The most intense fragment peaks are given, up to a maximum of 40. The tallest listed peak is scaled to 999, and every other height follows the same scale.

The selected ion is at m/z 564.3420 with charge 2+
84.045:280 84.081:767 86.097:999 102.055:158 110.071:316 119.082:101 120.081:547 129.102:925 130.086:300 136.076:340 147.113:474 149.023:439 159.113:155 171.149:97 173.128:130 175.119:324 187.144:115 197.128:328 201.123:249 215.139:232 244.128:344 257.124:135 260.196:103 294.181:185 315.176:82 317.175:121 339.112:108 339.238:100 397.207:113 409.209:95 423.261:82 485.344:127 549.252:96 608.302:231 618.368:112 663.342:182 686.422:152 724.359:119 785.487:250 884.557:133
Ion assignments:
- 147.11: y1
- 485.34: y4
- 686.42: y6
- 785.49: y7
- 884.56: y8
- 244.13: b3
- 129.10: y1-18
- 130.09: y1-17
- 339.24: int. PLK
- 84.08: immonium K-17
- 86.10: immonium L/I
Plausible peptides: {"SGVVVNSPLKK": "secure"}
Mods: none
Theoretical neutral mass: 1126.6710 Da
Precursor mass error: -1.4 ppm
Intensity explained: 45%
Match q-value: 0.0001
Organism: Schistosoma mansoni
Measured neutral mass: 1126.669 Da

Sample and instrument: Origin (species): Schistosoma mansoni. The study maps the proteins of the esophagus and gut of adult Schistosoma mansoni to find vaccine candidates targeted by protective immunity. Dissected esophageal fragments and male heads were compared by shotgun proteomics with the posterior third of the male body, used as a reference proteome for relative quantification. Sample details: material: male posterior third (back end); time: adult, 45 days after mouse infection; sex: male. Peptides were produced with trypsin as the protease.